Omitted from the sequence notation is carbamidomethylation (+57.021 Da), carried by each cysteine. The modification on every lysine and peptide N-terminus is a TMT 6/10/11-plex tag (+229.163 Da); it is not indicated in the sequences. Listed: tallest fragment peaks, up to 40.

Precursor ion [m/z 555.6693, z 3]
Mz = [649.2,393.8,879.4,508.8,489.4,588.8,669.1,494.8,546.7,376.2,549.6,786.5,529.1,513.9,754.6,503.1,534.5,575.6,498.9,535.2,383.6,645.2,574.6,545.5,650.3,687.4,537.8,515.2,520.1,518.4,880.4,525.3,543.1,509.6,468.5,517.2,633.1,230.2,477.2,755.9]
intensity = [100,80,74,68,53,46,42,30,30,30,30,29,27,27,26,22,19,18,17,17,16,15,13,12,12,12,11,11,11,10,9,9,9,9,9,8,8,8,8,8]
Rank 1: VVSPGPLHCLK - 0.99
Mods: only the fixed ones
Mass error: +0.7 ppm
Explained intensity: 65%
Bond coverage: 7 of 10
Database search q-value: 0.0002
Source protein: Solute carrier family 25 member 36 (Slc25a36, Q922G0)
Position in protein: 59-69
Taxon: Mus musculus
Peaks accounted for:
376.2	y1
383.6	b6++
393.8	y4++
489.4	y2
498.9	y6++
508.8	b8++
515.2	b3
549.6	parent-H2O+++
575.6	y8++
588.8	b9++
645.2	b10++
649.2	y3
650.3	y3 iso1
669.1	y10++ or b5
786.5	y4
879.4	b7
880.4	b7 iso1

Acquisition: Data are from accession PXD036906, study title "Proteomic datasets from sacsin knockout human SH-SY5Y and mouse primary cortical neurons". The sample was taken from Mus musculus. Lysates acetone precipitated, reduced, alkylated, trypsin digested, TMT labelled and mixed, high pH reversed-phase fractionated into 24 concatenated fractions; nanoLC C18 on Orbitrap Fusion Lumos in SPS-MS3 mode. Digestion enzyme: trypsin. Peptides were fragmented with CID. Expect fragment mass errors of up to 0.5 m/z.